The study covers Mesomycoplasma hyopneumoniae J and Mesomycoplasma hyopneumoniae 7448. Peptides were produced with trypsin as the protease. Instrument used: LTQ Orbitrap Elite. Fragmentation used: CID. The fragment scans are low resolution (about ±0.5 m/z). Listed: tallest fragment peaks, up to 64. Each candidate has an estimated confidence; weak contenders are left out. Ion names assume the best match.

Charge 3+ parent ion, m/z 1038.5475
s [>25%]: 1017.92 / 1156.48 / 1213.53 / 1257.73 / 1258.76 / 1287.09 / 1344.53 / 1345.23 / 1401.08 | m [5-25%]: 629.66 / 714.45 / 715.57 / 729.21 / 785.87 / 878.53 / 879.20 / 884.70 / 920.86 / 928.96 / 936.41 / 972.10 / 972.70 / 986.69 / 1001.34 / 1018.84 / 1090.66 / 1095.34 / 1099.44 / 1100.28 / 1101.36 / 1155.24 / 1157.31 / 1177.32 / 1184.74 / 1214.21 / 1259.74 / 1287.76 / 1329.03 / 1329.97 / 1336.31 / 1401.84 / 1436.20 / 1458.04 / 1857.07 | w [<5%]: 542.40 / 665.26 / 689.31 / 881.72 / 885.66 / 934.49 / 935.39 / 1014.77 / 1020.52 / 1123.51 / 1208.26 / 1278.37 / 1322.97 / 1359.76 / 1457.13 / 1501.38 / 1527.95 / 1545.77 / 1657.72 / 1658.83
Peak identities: 714.45 is y6; 1257.73 is y11; 629.66 is y11(2+); 1329.03 is y12; 729.21 is y13(2+); 785.87 is y14(2+); 878.53 is y16(2+); 936.41 is y17(2+); 1017.92 is y18(2+); 1099.44 is y19(2+); 1156.48 is y20(2+); 1213.53 is y21(2+); 1287.09 is y22(2+); 1344.53 is y23(2+); 1401.08 is y24(2+); 972.10 is y25(3+); 542.40 is b5; 689.31 is b6; 1657.72 is b14; 1857.07 is b16; 928.96 is b16(2+); 715.57 is y6 13C; 1258.76 is y11 13C; 1329.97 is y12 13C; 1658.83 is b14 13C
Candidates, best first:
  LSLLDFNNYYDGEIKAPEFGLPLFLPK [almost certain, 99%]
Formula: C150H221N31O41 | Intensity explained: 64% | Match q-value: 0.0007 | Protein match: Putative P216 surface protein (MHJ_0493, Q4A9J2) | Location: 736-762 | Organism: Mesomycoplasma hyopneumoniae | Observed mass: 3112.621 Da | Order not shown by the fragments: L1-S2, G12-E13, P17-L21, P22-K27